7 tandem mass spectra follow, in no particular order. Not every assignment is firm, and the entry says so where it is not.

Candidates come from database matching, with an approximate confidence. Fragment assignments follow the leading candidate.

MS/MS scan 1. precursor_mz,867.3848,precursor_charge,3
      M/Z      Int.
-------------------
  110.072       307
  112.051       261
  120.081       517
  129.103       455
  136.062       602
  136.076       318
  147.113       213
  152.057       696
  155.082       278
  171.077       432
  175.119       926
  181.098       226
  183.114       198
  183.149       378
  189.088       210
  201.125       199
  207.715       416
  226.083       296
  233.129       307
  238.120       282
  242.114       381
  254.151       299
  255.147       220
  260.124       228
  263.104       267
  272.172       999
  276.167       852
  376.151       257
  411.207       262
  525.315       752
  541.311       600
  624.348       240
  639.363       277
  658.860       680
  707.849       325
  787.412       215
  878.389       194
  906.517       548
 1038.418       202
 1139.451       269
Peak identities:
175.12  y1 +R
272.17  y2 +P
525.32  y5 +PGV
639.36  y6 +N
906.52  y9 +PGL
707.85  y13++
189.09  b2 +TS
260.12  b3 +A
255.15  y2-NH3
658.86  y13-H3PO4++
171.08  b2-H2O
242.11  b3-H2O
155.08  int(PG)
254.15  int(PGV)
120.08  imm F
ID: TSAATMSSNPGT[Phospho]PPFS[Phospho]PGLNPGVPR 35%; else TSAATMS[Phospho]SNPGTPPFS[Phospho]PGLNPGVPR 25%; else TSAATMSS[Phospho]NPGTPPFS[Phospho]PGLNPGVPR 20%; else TSAAT[Phospho]MSSNPGTPPFS[Phospho]PGLNPGVPR 10%
Source protein: DUF1688-domain-containing protein (NCU01240, V5IMX0)

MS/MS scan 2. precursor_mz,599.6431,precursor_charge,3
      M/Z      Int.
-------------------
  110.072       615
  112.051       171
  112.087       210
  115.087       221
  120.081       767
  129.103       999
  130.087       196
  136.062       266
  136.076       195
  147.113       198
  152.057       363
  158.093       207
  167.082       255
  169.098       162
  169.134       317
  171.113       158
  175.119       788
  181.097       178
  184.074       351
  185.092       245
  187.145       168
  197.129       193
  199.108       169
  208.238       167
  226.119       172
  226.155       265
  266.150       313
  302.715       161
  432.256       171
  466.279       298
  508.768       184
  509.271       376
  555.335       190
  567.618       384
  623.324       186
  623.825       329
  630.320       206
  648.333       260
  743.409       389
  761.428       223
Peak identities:
175.12  y1 +R
432.26  y3 +KE
226.16  b2 +KP
158.09  y1-NH3
630.32  y5-H3PO4
743.41  y6-H3PO4
508.77  y9-H3PO4++
112.09  imm R-NH3
ID: KPTITAASSVIS[Phospho]EKER 45%; else KPTITAASS[Phospho]VISEKER 20%; else KPTITAAS[Phospho]SVISEKER 20%
Source protein: Uncharacterized protein (NCU07747, Q7S1T1)

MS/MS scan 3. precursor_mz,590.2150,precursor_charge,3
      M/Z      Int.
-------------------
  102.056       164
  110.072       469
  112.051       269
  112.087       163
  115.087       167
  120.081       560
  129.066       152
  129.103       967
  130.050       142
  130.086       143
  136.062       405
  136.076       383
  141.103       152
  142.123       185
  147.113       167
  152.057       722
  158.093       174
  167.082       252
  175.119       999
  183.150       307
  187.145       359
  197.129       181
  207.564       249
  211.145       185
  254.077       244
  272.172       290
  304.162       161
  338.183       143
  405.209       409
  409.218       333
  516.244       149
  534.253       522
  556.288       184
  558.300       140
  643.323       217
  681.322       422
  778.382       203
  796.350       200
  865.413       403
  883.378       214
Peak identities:
175.12  y1 +R
338.18  y2 +Y
409.22  y3 +A
556.29  y4 +F
643.32  y5 +S
158.09  y1-NH3
110.07  imm H
112.09  imm R-NH3
120.08  imm F
136.08  imm Y
ID: VSHHS[Phospho]TS[Phospho]DDSFAYR 30%; else VS[Phospho]HHS[Phospho]TSDDSFAYR 15%; else VSHHST[Phospho]S[Phospho]DDSFAYR 15%; else VS[Phospho]HHSTS[Phospho]DDSFAYR 10%

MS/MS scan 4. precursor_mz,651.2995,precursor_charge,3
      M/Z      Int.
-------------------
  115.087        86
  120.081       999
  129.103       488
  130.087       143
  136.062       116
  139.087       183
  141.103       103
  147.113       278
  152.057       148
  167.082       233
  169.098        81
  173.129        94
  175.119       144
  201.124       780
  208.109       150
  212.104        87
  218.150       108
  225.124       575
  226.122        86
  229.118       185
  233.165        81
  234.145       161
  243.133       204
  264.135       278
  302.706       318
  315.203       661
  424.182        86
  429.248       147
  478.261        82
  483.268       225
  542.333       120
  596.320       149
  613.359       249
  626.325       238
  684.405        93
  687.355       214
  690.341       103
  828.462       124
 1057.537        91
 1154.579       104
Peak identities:
147.11  y1 +K
218.15  y2 +A
315.20  y3 +P
429.25  y4 +N
542.33  y5 +L
613.36  y6 +A
684.41  y7 +A
828.46  y9 +GS
1057.54  y11 +ND
1154.58  y12 +P
626.33  y13++ +P
243.13  b2 +[Acetyl]-SL
129.10  y1-H2O
130.09  y1-NH3
201.12  y2-NH3
225.12  b2-H2O
141.10  int(PA-CO)
169.10  int(PA)
212.10  int(PN)
424.18  int(PPND)
120.08  imm F
ID: [Acetyl]-SLFGSS[Phospho]PPNDGSAALNPAK 80%; else [Acetyl]-SLFGS[Phospho]SPPNDGSAALNPAK 15%
Source protein: Sorting nexin mvp1 (vsp-1, Q7SB97)

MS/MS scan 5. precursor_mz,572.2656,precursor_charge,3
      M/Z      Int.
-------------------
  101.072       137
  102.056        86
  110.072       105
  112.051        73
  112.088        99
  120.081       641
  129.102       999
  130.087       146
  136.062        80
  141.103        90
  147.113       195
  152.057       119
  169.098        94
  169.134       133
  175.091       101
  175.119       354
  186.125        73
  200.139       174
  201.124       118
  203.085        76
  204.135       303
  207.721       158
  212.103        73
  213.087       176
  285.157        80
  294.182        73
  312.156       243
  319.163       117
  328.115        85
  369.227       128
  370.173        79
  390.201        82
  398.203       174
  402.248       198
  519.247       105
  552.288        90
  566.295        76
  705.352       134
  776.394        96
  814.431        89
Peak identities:
175.12  y1 +R
402.25  y4 +GVA
705.35  y7 +STD
776.39  y8 +A
370.17  b4-H3PO4
566.30  b6-H3PO4
101.07  imm Q
112.09  imm R-NH3
120.08  imm F
ID: T[Phospho]NTAPVFQASTDGVAR 50%; else TNT[Phospho]APVFQASTDGVAR 40%
Source protein: Rho guanyl nucleotide exchange factor (cdc24, Q7S4Y3)

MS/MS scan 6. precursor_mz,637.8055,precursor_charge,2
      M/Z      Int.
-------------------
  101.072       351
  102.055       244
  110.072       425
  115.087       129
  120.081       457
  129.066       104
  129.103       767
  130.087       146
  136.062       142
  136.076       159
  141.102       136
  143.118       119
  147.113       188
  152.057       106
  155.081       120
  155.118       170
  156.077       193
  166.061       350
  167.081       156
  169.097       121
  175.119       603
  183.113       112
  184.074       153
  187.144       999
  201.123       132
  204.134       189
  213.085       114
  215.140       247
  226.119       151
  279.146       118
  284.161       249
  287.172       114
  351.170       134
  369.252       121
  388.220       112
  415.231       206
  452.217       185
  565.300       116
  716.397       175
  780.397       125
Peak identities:
147.11  y1 +K
204.13  y2 +G
351.17  y3 +M[Oxidation]
452.22  y4 +T
565.30  y5 +L
780.40  y7 +SQ
215.14  b2 +TL
129.10  y1-H2O
130.09  y1-NH3
287.17  y3-CH4SO
388.22  y4-CH4SO
716.40  y7-CH4SO
284.16  b3-H3PO4
187.14  a2
101.07  imm Q
ID: TLS[Phospho]LSQLTM[Oxidation]GK 98%
Calculated monoisotopic mass: 1273.5989 Da
Source protein: Uncharacterized protein (NCU07398, Q7S1L6)

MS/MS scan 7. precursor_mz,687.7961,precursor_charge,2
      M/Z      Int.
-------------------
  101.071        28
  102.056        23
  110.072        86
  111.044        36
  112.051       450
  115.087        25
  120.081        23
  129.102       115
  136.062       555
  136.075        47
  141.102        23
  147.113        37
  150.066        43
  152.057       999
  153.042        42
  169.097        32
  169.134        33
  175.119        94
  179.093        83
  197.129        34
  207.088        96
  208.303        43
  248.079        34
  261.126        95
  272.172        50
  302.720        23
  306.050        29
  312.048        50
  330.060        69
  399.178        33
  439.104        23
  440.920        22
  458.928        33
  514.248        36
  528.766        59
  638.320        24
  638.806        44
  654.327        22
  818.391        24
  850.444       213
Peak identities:
175.12  y1 +R
654.33  y5
850.44  y7 +PV
528.77  y9-H3PO4++
638.81  precursor-H3PO4++
101.07  imm Q
110.07  imm H
136.08  imm Y
ID: GYS[Phospho]HPVQTYSR 85%
Calculated monoisotopic mass: 1373.5765 Da
Source protein: Protein ssh4 (ssh4, Q96UB6)

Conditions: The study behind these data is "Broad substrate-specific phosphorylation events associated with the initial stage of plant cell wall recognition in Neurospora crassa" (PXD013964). Taxonomy: Neurospora crassa. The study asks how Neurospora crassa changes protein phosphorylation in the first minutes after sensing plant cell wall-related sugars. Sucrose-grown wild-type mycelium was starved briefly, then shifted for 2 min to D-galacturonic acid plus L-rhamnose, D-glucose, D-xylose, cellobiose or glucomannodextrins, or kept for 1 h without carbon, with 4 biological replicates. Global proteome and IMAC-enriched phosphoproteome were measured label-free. For digestion, trypsin was used. The mass spectrometer used for acquisition was Q Exactive.